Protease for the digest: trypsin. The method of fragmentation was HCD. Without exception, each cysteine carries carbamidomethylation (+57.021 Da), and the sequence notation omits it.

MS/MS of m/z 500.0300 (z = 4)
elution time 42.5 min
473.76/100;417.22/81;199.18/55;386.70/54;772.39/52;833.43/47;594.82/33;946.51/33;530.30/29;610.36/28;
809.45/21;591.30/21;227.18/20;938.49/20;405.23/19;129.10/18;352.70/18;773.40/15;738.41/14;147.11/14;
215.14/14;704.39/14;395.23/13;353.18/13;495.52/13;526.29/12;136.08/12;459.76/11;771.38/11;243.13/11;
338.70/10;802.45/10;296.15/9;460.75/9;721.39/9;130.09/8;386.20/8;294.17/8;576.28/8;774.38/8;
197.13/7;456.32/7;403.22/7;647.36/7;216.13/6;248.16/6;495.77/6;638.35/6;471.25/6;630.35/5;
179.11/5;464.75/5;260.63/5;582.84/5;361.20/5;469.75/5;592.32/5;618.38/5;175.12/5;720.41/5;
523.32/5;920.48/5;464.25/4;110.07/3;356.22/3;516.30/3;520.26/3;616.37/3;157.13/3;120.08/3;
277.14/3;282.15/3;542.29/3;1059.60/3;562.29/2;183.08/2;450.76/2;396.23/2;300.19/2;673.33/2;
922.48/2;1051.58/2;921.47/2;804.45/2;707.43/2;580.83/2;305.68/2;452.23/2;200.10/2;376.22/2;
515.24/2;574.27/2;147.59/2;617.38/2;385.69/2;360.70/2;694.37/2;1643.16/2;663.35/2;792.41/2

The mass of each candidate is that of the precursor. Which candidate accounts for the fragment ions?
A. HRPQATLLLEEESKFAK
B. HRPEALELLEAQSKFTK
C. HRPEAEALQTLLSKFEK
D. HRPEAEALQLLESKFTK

HRPEALELLEAQSKFTK (B). Match counts for b and y ions: 5 for A, 32 for B, 9 for C and 13 for D.

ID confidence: 90%
Labelled peaks:
imm(H)	110.07
imm(F)	120.08
y1-18	129.10
y1-17	130.09
y1	147.11
b2^2	147.59
internal LL-28	199.18
internal AQ	200.10
internal LE-28	215.14
internal SK	216.13
internal LL	227.18
internal LE	243.13
y2	248.16
b4^2	260.63
b2-17	277.14
b2	294.17
b5^2	296.15
y5^2	305.68
b6^2	352.70
internal LEL	356.22
y6-18^2	360.70
y6-17^2	361.20
y3	395.23
y7-18^2	396.23
y7^2	405.23
b7^2	417.22
y8-18^2	460.75
internal SKFT	464.25
b8-18^2	464.75
y8^2	469.75
b8^2	473.76
prec-18^4	495.52
prec-17^4	495.77
b4	520.26
y4	523.32
y9^2	526.29
b9^2	530.30
b5-17	574.27
y10^2	582.84
b5	591.30
b10^2	594.82
y5	610.36
b11^2	630.35
y11-18^2	638.35
y11^2	647.36
b12^2	694.37
b6	704.39
y6-18	720.41
y6-17	721.39
y6	738.41
y7	809.45
b7	833.43
y8-18	920.48
y8-17	921.47
y8-17 iso1	922.48
y8	938.49
b8	946.51
y9	1051.58
b9	1059.60